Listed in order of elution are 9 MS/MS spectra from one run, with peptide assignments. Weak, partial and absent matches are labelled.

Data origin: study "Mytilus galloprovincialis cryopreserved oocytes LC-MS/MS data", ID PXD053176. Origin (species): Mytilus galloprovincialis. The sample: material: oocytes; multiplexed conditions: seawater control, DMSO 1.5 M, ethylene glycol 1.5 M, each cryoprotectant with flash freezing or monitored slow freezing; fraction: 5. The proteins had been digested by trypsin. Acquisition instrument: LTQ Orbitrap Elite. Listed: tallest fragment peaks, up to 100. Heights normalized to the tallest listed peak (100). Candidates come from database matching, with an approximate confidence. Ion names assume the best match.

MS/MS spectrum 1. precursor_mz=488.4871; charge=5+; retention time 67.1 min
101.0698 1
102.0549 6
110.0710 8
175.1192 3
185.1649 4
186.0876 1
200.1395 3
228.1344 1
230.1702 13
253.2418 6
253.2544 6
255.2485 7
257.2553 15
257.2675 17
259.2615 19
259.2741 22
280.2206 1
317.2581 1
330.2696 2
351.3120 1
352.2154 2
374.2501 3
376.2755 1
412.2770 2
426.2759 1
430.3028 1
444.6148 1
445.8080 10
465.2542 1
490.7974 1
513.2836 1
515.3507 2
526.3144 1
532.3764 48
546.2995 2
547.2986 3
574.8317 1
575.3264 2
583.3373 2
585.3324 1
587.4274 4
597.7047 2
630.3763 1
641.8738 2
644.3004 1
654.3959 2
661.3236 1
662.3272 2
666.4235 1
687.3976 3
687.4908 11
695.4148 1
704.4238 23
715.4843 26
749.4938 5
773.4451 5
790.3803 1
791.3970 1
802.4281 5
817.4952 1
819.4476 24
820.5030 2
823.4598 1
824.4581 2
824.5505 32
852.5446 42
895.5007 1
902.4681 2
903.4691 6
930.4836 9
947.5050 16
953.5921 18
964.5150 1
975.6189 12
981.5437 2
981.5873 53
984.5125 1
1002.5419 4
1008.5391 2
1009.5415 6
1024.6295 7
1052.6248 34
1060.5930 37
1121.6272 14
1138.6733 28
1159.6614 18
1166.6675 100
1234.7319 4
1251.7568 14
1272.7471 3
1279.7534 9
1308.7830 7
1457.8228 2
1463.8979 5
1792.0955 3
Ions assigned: {"175.1192": "y1 +R", "532.3764": "y2 +K(tmt)", "704.4238": "y4 +GD", "819.4476": "y5 +N(deam)", "947.5050": "y6 +Q", "1060.5930": "y7 +L", "1159.6614": "y8 +V", "1272.7471": "y9 +I", "1457.8228": "y11 +AN", "587.4274": "b1 +(tmt)-K(tmt)", "715.4843": "b2 +Q", "852.5446": "b3 +H", "981.5873": "b4 +E", "1052.6248": "b5 +A", "1166.6675": "b6 +N", "1279.7534": "b7 +I", "515.3507": "y2-NH3", "630.3763": "y3-NH3", "687.3976": "y4-NH3", "802.4281": "y5-NH3", "930.4836": "y6-NH3", "465.2542": "y6-H2O(2+)", "574.8317": "b6-H2O(2+)", "575.3264": "b6-NH3(2+)", "687.4908": "a2", "824.5505": "a3", "953.5921": "a4", "1024.6295": "a5", "1138.6733": "a6", "1251.7568": "a7", "186.0876": "int. AN", "200.1395": "int. NI-CO", "228.1344": "int. NI", "101.0698": "immonium Q", "102.0549": "immonium E", "110.0710": "immonium H", "230.1702": "intact tag"}
Best candidate: (tmt)-K(tmt)QHEANIVLQN(deam)GDK(tmt)R [confident, 99%]
Precursor mass error: -0.8 ppm | Matched intensity: 72% | Bonds covered: 13 of 14 | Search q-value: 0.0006 | Neutral mass: 2437.399 Da | Order not fixed by the main ion series: G12-D13

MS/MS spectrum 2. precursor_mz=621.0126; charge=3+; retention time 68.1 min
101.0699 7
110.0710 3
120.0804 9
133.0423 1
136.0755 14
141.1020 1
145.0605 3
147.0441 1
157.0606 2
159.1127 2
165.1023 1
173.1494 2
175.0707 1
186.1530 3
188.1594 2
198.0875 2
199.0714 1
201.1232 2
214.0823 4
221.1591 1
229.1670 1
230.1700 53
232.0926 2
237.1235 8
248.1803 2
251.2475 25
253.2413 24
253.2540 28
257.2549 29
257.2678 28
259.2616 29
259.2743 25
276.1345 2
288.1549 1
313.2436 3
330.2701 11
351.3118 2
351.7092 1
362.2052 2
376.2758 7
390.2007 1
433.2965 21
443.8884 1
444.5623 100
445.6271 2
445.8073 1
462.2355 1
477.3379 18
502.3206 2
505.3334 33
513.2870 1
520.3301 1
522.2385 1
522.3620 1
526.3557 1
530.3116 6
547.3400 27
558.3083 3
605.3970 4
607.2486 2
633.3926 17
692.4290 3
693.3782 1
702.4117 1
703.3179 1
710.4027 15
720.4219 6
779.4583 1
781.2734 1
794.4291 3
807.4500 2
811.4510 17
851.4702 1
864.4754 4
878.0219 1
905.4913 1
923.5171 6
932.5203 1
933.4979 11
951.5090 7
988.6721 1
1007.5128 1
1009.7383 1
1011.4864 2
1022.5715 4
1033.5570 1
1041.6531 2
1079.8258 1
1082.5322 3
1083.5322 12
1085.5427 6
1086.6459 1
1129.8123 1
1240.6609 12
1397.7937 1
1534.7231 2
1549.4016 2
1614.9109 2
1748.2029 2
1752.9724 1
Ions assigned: {"376.2758": "y1 +K(tmt)", "433.2965": "y2 +G", "547.3400": "y3 +N", "710.4027": "y4 +Y", "811.4510": "y5 +T", "505.3334": "b2 +K(tmt)F", "633.3926": "b3 +Q", "720.4219": "b4 +S", "807.4500": "b5 +S", "864.4754": "b6 +G", "951.5090": "b7 +S", "530.3116": "y3-NH3", "693.3782": "y4-NH3", "794.4291": "y5-NH3", "702.4117": "b4-H2O", "351.7092": "b4-H2O(2+)", "933.4979": "b7-H2O", "1033.5570": "b8-NH3", "330.2701": "a1", "477.3379": "a2", "605.3970": "a3", "692.4290": "a4", "779.4583": "a5", "923.5171": "a7", "214.0823": "int. SSG-H2O", "232.0926": "int. SSG", "288.1549": "int. SVT", "101.0699": "immonium Q", "120.0804": "immonium F", "136.0755": "immonium Y", "230.1700": "intact tag"}
Best candidate: K(tmt)FQSSGSVTYNGK(tmt) [fairly confident, 95%]
Precursor mass error: +0.7 ppm | Matched intensity: 43% | Bonds covered: 11 of 12 | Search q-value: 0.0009 | Neutral mass: 1860.016 Da | Order not fixed by the main ion series: K1-F2

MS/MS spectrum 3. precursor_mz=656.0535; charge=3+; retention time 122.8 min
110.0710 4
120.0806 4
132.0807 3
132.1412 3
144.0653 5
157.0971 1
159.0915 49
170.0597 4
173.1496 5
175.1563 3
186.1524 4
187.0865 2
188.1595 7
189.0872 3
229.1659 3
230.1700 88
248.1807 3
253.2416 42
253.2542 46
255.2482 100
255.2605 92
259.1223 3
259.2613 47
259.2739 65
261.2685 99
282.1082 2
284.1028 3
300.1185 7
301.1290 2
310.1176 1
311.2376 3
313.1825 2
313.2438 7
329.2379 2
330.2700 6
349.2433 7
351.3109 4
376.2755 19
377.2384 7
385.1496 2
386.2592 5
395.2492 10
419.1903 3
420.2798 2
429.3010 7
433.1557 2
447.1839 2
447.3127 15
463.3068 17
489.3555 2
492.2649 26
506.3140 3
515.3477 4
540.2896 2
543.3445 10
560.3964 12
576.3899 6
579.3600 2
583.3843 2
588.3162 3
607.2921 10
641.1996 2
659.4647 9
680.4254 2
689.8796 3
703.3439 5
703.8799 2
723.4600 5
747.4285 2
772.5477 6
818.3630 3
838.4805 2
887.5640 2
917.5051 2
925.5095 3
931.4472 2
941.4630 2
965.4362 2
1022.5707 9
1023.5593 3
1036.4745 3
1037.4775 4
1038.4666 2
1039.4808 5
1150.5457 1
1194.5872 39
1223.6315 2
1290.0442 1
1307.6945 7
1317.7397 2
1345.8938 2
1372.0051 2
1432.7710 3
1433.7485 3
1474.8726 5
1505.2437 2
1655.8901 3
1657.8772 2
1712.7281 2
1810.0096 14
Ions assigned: {"376.2755": "y1 +K(tmt)", "447.3127": "y2 +A", "560.3964": "y3 +I", "659.4647": "y4 +V", "772.5477": "y5 +I", "377.2384": "b1 +(tmt)-F", "492.2649": "b2 +N(deam)", "607.2921": "b3 +D", "540.2896": "b5(2+) +K(tmt)D", "1307.6945": "b7 +DI", "703.8799": "b8(2+) +V", "429.3010": "y2-H2O", "349.2433": "a1", "120.0806": "immonium F", "230.1700": "intact tag"}
Best candidate: (tmt)-FN(deam)DK(tmt)DDIVIAK(tmt) [confident, 99%]
Precursor mass error: -0.2 ppm | Matched intensity: 21% | Bonds covered: 9 of 10 | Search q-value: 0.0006 | Neutral mass: 1965.139 Da | Order not fixed by the main ion series: K4-D5

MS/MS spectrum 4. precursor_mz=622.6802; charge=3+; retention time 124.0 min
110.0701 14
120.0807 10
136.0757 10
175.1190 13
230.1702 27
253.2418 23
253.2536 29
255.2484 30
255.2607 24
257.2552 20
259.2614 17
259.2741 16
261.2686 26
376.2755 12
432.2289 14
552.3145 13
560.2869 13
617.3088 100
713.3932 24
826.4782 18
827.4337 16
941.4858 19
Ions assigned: {"175.1190": "y1 +R", "713.3932": "y7", "826.4782": "y8 +L", "432.2289": "b2 +(tmt)-SN(deam)", "560.2869": "b3 +Q", "617.3088": "b4 +G", "941.4858": "b7 +PLN", "552.3145": "y5-NH3", "230.1702": "intact tag"}
Best candidate: (tmt)-SN(deam)QGPLNVLGSPPTVR [fairly confident, 95%]
Precursor mass error: -1.2 ppm | Matched intensity: 49% | Bonds covered: 7 of 15 | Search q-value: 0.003 | Neutral mass: 1865.019 Da | Order not fixed by the main ion series: S1-N2, P5-N7, G10-V15

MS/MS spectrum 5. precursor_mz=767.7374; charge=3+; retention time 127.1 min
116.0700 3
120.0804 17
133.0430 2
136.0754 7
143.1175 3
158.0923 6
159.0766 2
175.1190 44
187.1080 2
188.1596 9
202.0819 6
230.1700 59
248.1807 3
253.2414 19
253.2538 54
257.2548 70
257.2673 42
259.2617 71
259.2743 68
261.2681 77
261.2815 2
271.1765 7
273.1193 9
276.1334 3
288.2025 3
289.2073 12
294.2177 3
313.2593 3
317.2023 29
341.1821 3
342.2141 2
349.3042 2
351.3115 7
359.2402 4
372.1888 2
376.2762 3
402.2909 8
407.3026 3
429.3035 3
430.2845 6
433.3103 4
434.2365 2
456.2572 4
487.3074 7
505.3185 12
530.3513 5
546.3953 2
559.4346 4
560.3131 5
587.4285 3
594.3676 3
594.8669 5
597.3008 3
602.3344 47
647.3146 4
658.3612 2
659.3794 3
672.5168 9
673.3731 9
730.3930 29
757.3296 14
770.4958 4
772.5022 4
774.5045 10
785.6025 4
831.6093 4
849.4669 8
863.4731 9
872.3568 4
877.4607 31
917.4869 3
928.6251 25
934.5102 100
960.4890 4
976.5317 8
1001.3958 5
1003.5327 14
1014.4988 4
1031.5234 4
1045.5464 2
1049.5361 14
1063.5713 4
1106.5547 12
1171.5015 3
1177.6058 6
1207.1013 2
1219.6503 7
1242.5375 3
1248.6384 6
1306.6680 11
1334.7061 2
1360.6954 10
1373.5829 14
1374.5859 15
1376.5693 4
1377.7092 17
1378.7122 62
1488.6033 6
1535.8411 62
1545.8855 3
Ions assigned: {"175.1190": "y1 +R", "434.2365": "y4 +TSA", "597.3008": "y5 +Y", "757.3296": "y6 +C(cam)", "872.3568": "y7 +D", "1001.3958": "y8 +E", "1171.5015": "y10 +GI", "1242.5375": "y11 +A", "1373.5829": "y12 +M", "1488.6033": "y13 +N(deam)", "587.4285": "b1 +(tmt)-K(tmt)", "294.2177": "b1(2+)", "407.3026": "b3(2+) +LL", "928.6251": "b4 +N(deam)", "594.3676": "b7(2+) +MAG", "158.0923": "y1-NH3", "559.4346": "a1", "672.5168": "a2", "785.6025": "a3", "133.0430": "immonium C(cam)", "136.0754": "immonium Y", "230.1700": "intact tag", "1374.5859": "y12 M+1"}
Best candidate: (tmt)-K(tmt)LLN(deam)MAGIEDC(cam)YTSAR [fairly confident, 90%]
Precursor mass error: -0.3 ppm | Matched intensity: 18% | Bonds covered: 12 of 15 | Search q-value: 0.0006 | Neutral mass: 2300.190 Da | Order not fixed by the main ion series: T13-A15

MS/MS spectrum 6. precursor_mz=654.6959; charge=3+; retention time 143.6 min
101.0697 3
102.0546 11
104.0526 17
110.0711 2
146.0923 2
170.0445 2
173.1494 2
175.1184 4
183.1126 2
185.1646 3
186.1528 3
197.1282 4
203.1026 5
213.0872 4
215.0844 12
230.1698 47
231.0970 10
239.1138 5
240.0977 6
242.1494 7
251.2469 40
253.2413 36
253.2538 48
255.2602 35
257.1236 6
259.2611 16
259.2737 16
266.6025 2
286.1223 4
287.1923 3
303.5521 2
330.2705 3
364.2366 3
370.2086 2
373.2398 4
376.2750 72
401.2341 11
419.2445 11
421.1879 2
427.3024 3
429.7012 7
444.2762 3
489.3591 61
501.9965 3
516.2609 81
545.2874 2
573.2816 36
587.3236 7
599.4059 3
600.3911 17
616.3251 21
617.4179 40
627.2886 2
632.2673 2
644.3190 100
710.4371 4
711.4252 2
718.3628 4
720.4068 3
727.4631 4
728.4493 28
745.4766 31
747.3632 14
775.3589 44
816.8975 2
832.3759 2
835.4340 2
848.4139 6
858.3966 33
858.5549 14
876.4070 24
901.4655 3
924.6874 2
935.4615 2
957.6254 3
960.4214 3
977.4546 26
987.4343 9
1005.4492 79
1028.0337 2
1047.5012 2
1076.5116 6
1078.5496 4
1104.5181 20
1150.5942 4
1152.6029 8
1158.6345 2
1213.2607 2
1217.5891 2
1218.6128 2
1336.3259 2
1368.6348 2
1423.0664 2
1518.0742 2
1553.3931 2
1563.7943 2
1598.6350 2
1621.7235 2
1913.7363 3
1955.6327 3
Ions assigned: {"376.2750": "y1 +K(tmt)", "489.3591": "y2 +L", "617.4179": "y3 +Q", "745.4766": "y4 +Q", "373.2398": "y4(2+)", "858.5549": "y5 +I", "957.6254": "y6 +V", "287.1923": "b1 +(tmt)-G", "401.2341": "b2 +N", "516.2609": "b3 +N(deam)", "573.2816": "b4 +G", "644.3190": "b5 +A", "775.3589": "b6 +M", "876.4070": "b7 +T", "1005.4492": "b8 +E", "1104.5181": "b9 +V", "599.4059": "y3-H2O", "600.3911": "y3-NH3", "727.4631": "y4-H2O", "728.4493": "y4-NH3", "627.2886": "b5-NH3", "858.3966": "b7-H2O", "987.4343": "b8-H2O", "545.2874": "a4", "616.3251": "a5", "747.3632": "a6", "848.4139": "a7", "977.4546": "a8", "203.1026": "int. TE-CO", "213.0872": "int. TE-H2O", "231.0970": "int. TE", "242.1494": "int. IQ", "257.1236": "int. QQ", "370.2086": "int. IQQ", "101.0697": "immonium Q", "102.0546": "immonium E", "104.0526": "immonium M", "230.1698": "intact tag"}
Best candidate: (tmt)-GNN(deam)GAMTEVIQQLK(tmt) [confident, 99%]
Precursor mass error: +0.1 ppm | Matched intensity: 71% | Bonds covered: 13 of 13 | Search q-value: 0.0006 | Neutral mass: 1961.066 Da | Order not fixed by the main ion series: none

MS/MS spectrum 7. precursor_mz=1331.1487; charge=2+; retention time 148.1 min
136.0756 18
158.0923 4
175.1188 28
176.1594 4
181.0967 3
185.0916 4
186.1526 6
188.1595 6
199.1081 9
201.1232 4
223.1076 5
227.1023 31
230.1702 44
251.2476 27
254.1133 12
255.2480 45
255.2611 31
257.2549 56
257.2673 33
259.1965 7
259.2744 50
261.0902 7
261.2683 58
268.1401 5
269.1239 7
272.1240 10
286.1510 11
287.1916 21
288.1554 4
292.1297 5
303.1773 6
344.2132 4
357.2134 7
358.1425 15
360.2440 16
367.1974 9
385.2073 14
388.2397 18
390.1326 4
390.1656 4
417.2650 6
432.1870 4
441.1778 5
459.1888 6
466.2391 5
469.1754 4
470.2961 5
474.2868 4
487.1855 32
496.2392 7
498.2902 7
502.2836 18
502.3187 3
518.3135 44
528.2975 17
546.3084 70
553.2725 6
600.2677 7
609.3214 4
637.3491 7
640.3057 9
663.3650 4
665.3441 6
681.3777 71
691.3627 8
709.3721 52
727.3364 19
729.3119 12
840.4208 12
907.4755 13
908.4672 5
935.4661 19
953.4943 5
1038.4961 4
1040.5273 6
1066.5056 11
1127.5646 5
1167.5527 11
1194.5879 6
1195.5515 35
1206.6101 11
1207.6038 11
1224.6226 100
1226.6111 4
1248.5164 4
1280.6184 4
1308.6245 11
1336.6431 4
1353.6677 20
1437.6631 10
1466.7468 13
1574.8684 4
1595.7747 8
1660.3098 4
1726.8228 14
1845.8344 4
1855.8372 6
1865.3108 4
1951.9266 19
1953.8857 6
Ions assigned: {"175.1188": "y1 +R", "303.1773": "y2 +Q", "466.2391": "y3 +Y", "553.2725": "y4 +S", "640.3057": "y5 +S", "727.3364": "y6 +S", "840.4208": "y7 +L", "953.4943": "y8 +L", "1040.5273": "y9 +S", "1127.5646": "y10 +S", "1224.6226": "y11 +P", "1353.6677": "y12 +E", "1466.7468": "y13 +I", "1595.7747": "y14 +E", "1726.8228": "y15 +M", "287.1916": "b1 +(tmt)-G", "388.2397": "b2 +T", "546.3084": "b4 +GT", "709.3721": "b5 +Y", "935.4661": "b7 +PE", "1066.5056": "b8 +M", "1195.5515": "b9 +E", "1308.6245": "b10 +I", "1437.6631": "b11 +E", "158.0923": "y1-NH3", "286.1510": "y2-NH3", "1206.6101": "y11-H2O", "1207.6038": "y11-NH3", "1336.6431": "y12-NH3", "528.2975": "b4-H2O", "691.3627": "b5-H2O", "259.1965": "a1", "360.2440": "a2", "417.2650": "a3", "518.3135": "a4", "681.3777": "a5", "907.4755": "a7", "1167.5527": "a9", "185.0916": "int. PS", "199.1081": "int. PE-CO", "201.1232": "int. SL", "227.1023": "int. PE", "254.1133": "int. PSS-H2O", "261.0902": "int. EM", "272.1240": "int. PSS", "288.1554": "int. SSL", "292.1297": "int. YQ", "358.1425": "int. PEM", "385.2073": "int. PSSL", "390.1326": "int. EME", "390.1656": "int. YPE", "487.1855": "int. PEME", "498.2902": "int. PSSLL", "600.2677": "int. PEMEI", "729.3119": "int. PEMEIE", "136.0756": "immonium Y", "230.1702": "intact tag"}
Best candidate: (tmt)-GTGTYPEMEIEPSSLLSSSYQR [leaning, 75%]
Neutral mass: 2660.283 Da

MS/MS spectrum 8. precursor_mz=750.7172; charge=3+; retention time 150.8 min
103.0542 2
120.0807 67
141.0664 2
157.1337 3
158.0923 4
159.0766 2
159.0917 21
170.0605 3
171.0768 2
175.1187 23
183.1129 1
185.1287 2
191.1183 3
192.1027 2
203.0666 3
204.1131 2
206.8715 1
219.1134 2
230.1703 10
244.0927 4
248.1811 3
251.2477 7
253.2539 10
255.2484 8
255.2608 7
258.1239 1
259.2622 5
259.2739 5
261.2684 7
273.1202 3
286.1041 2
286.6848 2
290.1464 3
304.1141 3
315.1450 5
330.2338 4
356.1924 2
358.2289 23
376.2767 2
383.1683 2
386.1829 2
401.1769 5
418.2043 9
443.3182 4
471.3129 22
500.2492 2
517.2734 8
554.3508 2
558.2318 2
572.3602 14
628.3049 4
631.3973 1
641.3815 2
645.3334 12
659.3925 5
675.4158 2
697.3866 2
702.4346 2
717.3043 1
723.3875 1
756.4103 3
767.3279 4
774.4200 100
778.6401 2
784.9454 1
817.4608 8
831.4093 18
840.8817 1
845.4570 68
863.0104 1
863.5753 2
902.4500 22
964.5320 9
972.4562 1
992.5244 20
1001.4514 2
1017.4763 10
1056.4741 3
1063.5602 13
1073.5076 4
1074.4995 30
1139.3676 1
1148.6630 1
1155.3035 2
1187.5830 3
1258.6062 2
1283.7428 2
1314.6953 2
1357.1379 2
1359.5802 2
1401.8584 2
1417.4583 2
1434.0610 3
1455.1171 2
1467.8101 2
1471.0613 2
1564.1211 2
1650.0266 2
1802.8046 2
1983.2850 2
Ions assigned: {"175.1187": "y1 +R", "290.1464": "y2 +D", "418.2043": "y3 +Q", "517.2734": "y4 +V", "645.3334": "y5 +Q", "831.4093": "y6 +W", "902.4500": "y7 +A", "1017.4763": "y8 +N(deam)", "1074.4995": "y9 +G", "1187.5830": "y10 +L", "358.2289": "b1 +(tmt)-Q", "471.3129": "b2 +I", "572.3602": "b3 +T", "659.3925": "b4 +S", "774.4200": "b5 +D", "845.4570": "b6 +A", "992.5244": "b7 +F", "1063.5602": "b8 +A", "158.0923": "y1-NH3", "273.1202": "y2-NH3", "401.1769": "y3-NH3", "500.2492": "y4-NH3", "628.3049": "y5-NH3", "554.3508": "b3-H2O", "641.3815": "b4-H2O", "756.4103": "b5-H2O", "330.2338": "a1", "443.3182": "a2", "631.3973": "a4", "817.4608": "a6", "964.5320": "a7", "157.1337": "int. AL-CO", "185.1287": "int. AL", "191.1183": "int. AF-CO", "203.0666": "int. SD", "219.1134": "int. AF", "244.0927": "int. QD", "258.1239": "int. AW", "286.1041": "int. TSD-H2O", "304.1141": "int. TSD", "315.1450": "int. WQ", "356.1924": "int. QVQ", "386.1829": "int. AWQ", "120.0807": "immonium F", "159.0917": "immonium W", "230.1703": "intact tag"}
Best candidate: (tmt)-QITSDAFALGN(deam)AWQVQDR [confident, 99%]
Precursor mass error: +0.8 ppm | Matched intensity: 81% | Bonds covered: 17 of 17 | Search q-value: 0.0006 | Neutral mass: 2249.130 Da | Order not fixed by the main ion series: none

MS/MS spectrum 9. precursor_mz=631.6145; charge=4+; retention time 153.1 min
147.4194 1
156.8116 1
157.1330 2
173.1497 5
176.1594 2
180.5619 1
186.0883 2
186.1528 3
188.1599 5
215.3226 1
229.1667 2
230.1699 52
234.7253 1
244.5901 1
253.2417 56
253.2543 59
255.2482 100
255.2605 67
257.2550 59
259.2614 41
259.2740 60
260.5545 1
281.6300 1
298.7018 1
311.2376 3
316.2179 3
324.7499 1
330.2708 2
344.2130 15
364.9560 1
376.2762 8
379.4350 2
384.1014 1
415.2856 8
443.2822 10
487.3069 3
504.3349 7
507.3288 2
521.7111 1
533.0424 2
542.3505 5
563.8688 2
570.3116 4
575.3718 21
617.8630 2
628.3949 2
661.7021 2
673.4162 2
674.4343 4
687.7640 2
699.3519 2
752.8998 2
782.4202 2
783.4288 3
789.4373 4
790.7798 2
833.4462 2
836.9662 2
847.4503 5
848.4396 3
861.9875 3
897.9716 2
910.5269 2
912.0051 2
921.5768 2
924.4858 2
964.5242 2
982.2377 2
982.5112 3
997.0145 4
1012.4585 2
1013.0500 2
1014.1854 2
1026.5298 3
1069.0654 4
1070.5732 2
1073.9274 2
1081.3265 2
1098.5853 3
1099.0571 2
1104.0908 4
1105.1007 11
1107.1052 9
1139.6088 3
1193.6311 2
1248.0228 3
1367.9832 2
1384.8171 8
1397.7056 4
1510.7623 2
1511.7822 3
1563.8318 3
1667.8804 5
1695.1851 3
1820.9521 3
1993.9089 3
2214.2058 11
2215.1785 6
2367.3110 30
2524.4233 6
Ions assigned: {"376.2762": "y1 +K(tmt)", "504.3349": "y2 +Q", "575.3718": "y3 +A", "674.4343": "y4 +V", "1026.5298": "y7 +SNE(na)", "1139.6088": "y8 +I", "570.3116": "y8(2+)", "1397.7056": "y10 +EE", "699.3519": "y10(2+)", "344.2130": "b1 +(tmt)-N", "443.2822": "b2 +V", "542.3505": "b3 +V", "507.3288": "b5(2+) +NK(tmt)", "563.8688": "b6(2+) +L", "628.3949": "b7(2+) +E", "1384.8171": "b8 +E", "487.3069": "y2-NH3", "316.2179": "a1", "415.2856": "a2", "230.1699": "intact tag"}
Best candidate: (tmt)-NVVNK(tmt)LEEISNEVAQK(tmt) with a sodium ion in place of a proton (+21.982 Da); the site is not settled [tentative, 40%]
Neutral mass: 2522.429 Da